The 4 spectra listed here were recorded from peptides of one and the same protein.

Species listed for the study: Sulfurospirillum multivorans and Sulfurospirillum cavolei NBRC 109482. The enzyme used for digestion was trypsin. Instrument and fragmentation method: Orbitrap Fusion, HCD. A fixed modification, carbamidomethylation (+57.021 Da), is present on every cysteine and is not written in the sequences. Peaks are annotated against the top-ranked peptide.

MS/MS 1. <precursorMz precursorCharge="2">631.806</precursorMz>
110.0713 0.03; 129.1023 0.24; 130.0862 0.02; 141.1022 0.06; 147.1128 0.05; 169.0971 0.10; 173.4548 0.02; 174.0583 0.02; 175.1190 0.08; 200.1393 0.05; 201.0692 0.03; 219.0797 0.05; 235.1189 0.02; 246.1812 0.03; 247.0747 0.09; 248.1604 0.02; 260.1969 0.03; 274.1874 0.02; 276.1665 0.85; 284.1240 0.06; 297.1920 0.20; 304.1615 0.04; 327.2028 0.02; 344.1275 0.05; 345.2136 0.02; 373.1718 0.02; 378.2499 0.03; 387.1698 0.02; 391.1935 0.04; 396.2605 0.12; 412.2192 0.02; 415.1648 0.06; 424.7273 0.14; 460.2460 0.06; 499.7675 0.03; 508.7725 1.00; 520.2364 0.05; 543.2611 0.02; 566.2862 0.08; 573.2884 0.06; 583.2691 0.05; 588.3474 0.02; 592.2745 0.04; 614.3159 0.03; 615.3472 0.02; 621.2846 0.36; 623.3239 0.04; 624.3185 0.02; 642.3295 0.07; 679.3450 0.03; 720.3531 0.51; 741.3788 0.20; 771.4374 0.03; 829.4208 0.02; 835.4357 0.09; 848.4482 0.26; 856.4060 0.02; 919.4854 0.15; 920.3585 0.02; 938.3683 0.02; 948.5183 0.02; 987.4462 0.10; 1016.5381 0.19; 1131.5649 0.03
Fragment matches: internal PA-CO at 141.1022, internal PA at 169.0971, y1 at 175.1190, internal AK at 200.1393, a2 at 219.0797, b2 at 247.0747, y2 at 276.1665, internal DPA at 284.1240, internal PAK at 297.1920, b3 at 344.1275, a4 at 387.1698, y3 at 391.1935, internal PAKV at 396.2605, internal DPAK at 412.2192, b4 at 415.1648, y7²⁺ at 424.7273, y8²⁺ at 460.2460, y9-H2O²⁺ at 499.7675, y9²⁺ at 508.7725, y4 at 520.2364, b5 at 543.2611, y10²⁺ at 566.2862, y5 at 621.2846, b6-H2O at 624.3185, b6 at 642.3295, y6 at 720.3531, y7 at 848.4482, y8 at 919.4854, b9 at 987.4462, y9 at 1016.5381, y10 at 1131.5649
Plausible peptides:
* MDPAKVTEDTR	0.99

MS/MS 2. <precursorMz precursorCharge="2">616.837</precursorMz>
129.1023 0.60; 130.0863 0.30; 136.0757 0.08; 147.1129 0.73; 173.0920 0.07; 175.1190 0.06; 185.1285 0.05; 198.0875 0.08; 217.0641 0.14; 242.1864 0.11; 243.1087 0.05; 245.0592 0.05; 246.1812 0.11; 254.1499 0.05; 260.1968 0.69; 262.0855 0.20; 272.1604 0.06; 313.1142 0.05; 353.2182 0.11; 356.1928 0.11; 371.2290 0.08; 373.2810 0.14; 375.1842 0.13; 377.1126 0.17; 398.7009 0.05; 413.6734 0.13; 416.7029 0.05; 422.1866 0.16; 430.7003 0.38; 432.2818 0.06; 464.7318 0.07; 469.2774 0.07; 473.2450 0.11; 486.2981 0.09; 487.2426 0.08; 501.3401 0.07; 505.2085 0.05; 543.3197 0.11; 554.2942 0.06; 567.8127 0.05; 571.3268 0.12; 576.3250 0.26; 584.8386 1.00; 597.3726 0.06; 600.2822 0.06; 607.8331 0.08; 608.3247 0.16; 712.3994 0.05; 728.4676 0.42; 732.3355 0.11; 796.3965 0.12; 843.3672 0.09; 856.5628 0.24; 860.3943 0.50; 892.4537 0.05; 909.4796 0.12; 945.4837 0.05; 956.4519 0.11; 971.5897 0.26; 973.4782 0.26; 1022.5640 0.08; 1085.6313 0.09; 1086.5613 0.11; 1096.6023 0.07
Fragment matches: y1-H2O at 129.1023, y1-NH3 at 130.0863, y1 at 147.1129, b2-CH4SO at 198.0875, y2-H2O at 242.1864, internal NQ at 243.1087, b2-NH3 at 245.0592, y2 at 260.1968, b2 at 262.0855, b3-CH4SO at 313.1142, internal LNQ at 356.1928, y3 at 373.2810, b3 at 377.1126, b7-NH3²⁺ at 422.1866, b7²⁺ at 430.7003, internal LNQI at 469.2774, y8²⁺ at 486.2981, b8²⁺ at 487.2426, y4 at 501.3401, b4 at 505.2085, y9²⁺ at 543.3197, b5-CH4SO at 554.2942, precursor-CH4SO²⁺ at 584.8386, b5-H2O at 600.2822, precursor-H2O²⁺ at 607.8331, precursor-NH3²⁺ at 608.3247, y6 at 728.4676, b6 at 732.3355, b7-CH4SO at 796.3965, b7-NH3 at 843.3672, y7 at 856.5628, b7 at 860.3943, b8-CH4SO at 909.4796, a8 at 945.4837, b8-NH3 at 956.4519, y8 at 971.5897, b8 at 973.4782, b9-CH4SO at 1022.5640, y9 at 1085.6313, b9 at 1086.5613
Plausible peptides:
* M[Oxidation]NDKLNQILK	0.99

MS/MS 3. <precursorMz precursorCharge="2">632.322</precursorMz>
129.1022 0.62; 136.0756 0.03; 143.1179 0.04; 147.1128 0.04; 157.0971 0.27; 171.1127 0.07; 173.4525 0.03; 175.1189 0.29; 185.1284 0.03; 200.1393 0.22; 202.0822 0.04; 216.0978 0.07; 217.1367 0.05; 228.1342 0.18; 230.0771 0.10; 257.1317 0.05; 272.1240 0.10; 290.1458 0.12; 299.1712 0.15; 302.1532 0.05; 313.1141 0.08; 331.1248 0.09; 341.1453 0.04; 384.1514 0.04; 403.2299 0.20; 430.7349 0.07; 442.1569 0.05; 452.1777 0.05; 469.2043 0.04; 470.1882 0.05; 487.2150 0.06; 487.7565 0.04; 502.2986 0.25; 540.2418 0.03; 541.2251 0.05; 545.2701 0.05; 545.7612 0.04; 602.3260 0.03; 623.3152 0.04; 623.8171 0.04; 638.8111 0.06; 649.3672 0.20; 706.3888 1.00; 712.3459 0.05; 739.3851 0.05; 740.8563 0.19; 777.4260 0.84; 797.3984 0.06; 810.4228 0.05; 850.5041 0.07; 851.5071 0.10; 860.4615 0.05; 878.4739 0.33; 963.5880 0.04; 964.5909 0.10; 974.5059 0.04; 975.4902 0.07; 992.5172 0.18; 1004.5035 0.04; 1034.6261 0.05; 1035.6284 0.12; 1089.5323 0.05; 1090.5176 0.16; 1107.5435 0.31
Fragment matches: a2 at 129.1022, b2 at 157.0971, y1 at 175.1189, internal DN-CO at 202.0822, internal NT at 216.0978, internal DN at 230.0771, b3 at 272.1240, y2 at 290.1458, internal DNT-H2O at 313.1141, internal DNT at 331.1248, y3 at 403.2299, y8-H2O²⁺ at 430.7349, b5-H2O at 469.2043, b5-NH3 at 470.1882, b5 at 487.2150, y9-H2O²⁺ at 487.7565, y4 at 502.2986, b6-H2O at 540.2418, b6-NH3 at 541.2251, y10-H2O²⁺ at 545.2701, y10-NH3²⁺ at 545.7612, precursor-H2O²⁺ at 623.3152, precursor-H2O²⁺ M+1 at 623.8171, y5 at 649.3672, y6 at 706.3888, y7 at 777.4260, y8-H2O at 860.4615, y8 at 878.4739, y9-NH3 at 975.4902, y9 at 992.5172, y10-NH3 at 1090.5176, y10 at 1107.5435
Plausible peptides:
* GVDNTAGFVIDR	0.99

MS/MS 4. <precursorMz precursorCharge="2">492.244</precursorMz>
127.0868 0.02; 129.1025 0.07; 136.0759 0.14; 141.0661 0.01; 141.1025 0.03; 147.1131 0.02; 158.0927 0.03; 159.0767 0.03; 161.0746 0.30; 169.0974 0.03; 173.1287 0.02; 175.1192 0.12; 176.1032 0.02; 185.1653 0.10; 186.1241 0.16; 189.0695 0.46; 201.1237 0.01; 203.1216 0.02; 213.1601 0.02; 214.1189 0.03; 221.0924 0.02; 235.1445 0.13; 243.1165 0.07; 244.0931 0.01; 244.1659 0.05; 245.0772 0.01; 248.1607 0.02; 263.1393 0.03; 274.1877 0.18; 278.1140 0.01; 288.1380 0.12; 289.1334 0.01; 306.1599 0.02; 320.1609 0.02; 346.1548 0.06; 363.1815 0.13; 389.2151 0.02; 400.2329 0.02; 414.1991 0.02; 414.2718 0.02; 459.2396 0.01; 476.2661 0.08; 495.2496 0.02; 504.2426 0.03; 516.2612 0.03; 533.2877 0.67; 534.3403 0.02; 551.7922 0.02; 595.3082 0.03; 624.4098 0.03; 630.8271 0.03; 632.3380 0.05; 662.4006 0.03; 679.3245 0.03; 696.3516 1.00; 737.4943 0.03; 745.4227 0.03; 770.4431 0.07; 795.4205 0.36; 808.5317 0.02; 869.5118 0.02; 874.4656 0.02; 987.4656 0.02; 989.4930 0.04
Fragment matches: imm Y at 136.0759, y1-NH3 at 158.0927, a2 at 161.0746, y1 at 175.1192, b2 at 189.0695, internal YG at 221.0924, internal VY-CO at 235.1445, internal VY at 263.1393, b3 at 288.1380, y2-NH3 at 289.1334, y2 at 306.1599, internal VYG at 320.1609, y3-NH3 at 346.1548, y3 at 363.1815, y4-NH3 at 459.2396, y4 at 476.2661, y5-NH3 at 516.2612, y5 at 533.2877, y6-NH3 at 679.3245, y6 at 696.3516, y7 at 795.4205
Plausible peptides:
* GMVYGIGMR	0.99

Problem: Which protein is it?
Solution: Chemotaxis protein CheW (cheW1, A0AA86AJH4, Sulfurospirillum multivorans).

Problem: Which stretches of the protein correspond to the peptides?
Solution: MNDKLNQILK (1-10), MDPAKVTEDTR (87-97), GVDNTAGFVIDR (103-114), GMVYGIGMR (138-146).

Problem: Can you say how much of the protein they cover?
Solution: Residue count: 42 covered of 164 total (26%).